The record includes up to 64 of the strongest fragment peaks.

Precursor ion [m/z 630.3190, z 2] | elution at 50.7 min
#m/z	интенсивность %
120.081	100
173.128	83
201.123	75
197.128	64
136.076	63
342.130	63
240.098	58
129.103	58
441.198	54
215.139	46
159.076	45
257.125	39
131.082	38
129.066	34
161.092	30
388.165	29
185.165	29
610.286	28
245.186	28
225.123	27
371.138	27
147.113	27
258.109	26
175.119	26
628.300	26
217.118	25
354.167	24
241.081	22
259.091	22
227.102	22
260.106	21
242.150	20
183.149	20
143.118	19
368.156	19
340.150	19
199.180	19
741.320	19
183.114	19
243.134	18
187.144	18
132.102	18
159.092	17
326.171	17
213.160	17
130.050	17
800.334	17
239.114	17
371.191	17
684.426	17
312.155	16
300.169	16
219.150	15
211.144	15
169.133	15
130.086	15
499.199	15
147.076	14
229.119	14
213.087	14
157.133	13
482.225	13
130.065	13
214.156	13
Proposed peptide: ELEQQMQQIL [likely]
Marked peaks:
215.139  a2
610.286  b5-18
245.186  y2
225.123  b2-18
628.300  b5
354.167  b3-18
741.320  b6-18
243.134  b2
132.102  y1
482.225  b4-18

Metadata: The sample was taken from Mus musculus. Sample details: material: kidney mitochondrial membranes; genotype: Ndufs4 knockout (-/-); health: Leigh syndrome model; time: age 4-5 weeks. Protein cleavage by trypsin. Instrument = Q Exactive HF; fragmentation = HCD.